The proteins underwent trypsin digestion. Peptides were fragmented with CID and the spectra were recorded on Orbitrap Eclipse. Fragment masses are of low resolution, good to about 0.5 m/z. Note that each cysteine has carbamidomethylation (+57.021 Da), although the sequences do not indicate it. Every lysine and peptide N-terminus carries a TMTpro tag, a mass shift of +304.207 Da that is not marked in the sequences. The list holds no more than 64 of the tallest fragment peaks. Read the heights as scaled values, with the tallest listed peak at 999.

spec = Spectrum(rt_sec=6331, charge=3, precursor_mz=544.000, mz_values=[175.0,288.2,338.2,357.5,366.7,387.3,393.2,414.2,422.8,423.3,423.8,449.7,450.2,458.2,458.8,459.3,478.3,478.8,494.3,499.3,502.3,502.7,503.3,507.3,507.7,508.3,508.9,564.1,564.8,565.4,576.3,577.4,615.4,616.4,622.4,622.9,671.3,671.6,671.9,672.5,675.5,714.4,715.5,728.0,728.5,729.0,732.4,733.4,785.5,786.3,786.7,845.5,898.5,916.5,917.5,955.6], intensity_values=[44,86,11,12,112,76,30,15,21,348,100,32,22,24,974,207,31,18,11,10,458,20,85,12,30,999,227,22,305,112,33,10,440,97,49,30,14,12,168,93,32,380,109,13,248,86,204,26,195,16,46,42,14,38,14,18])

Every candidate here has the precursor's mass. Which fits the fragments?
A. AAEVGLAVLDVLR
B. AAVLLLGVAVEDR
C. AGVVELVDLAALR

Candidate A.

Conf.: very strong, 99%
Explained peaks:
- y1, 175.0
- y2, 288.2
- y3, 387.3
- y4, 502.3
- y5, 615.4
- y6, 714.4
- y7, 785.5
- y7^2+, 393.2
- y9, 955.6
- y9^2+, 478.3
- b3, 576.3
- b4, 675.5
- b5, 732.4
- b5^2+, 366.7
- b6, 845.5
- b6^2+, 423.3
- b7, 916.5
- b7^2+, 458.8
- b8^2+, 508.3
- b9^2+, 564.8
- b10^2+, 622.4
- b11^2+, 671.9
- b12^2+, 728.5
- b3 M+1, 577.4
- y5 M+1, 616.4
- y6 M+1, 715.5
- b5 M+1, 733.4
- b7 M+1, 917.5